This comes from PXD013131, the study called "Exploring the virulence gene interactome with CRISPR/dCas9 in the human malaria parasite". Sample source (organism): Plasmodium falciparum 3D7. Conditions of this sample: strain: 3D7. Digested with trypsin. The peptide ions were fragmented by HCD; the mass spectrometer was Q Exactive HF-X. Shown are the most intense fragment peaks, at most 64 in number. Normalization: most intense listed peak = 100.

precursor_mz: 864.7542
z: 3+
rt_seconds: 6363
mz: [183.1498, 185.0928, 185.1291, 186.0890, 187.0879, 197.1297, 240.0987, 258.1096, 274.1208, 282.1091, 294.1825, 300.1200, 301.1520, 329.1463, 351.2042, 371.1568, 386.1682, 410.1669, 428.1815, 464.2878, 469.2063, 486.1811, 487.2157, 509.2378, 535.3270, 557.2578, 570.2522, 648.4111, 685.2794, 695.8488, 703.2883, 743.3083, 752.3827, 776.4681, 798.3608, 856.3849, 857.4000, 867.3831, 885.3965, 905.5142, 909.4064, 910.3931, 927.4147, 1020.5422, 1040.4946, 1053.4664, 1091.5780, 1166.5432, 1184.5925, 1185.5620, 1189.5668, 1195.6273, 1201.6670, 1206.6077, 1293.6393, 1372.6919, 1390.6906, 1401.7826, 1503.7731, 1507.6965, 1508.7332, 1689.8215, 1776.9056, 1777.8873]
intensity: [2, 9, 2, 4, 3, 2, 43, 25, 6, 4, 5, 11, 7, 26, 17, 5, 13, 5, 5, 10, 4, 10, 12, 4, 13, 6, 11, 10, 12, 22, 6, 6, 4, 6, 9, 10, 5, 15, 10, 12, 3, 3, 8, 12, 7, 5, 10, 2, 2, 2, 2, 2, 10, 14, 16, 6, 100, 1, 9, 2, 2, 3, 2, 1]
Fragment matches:
294.1825 y2
351.2042 y3
464.2878 y4
535.3270 y5
648.4111 y6
776.4681 y7
905.5142 y8
1020.5422 y9
1091.5780 y10
1206.6077 y11
1293.6393 y12
1390.6906 y13
695.8488 y13^2
1503.7731 y14
752.3827 y14^2
1776.9056 y16
258.1096 b2
329.1463 b3
386.1682 b4
487.2157 b5
703.2883 b7
1189.5668 y11-NH3
1372.6919 y13-H2O
240.0987 b2-H2O
469.2063 b5-H2O
570.2522 b6-H2O
685.2794 b7-H2O
798.3608 b8-H2O
885.3965 b9-H2O
301.1520 a3
185.0928 PS internal
185.1291 LA internal
186.0890 NA internal
274.1208 SW internal
282.1091 PSD-H2O internal
300.1200 PSD internal
371.1568 PSDA internal
Best candidate: [Acetyl]-TNAGTTDLSWLPSDADEQLALGFK
Estimated probability: 0.99
Modified residues: acetylation on the N-terminus
Formula: C114H174N28O41
Error: +0.6 ppm
Share of listed intensity explained: 79%
Bonds covered: 19 of 23
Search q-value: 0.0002
Source protein: At4g15545-like C-terminal domain-containing protein (PF3D7_0914400, Q8I308)
Order taken from the database: T1-N2, T6-D7, S9-W10, F23-K24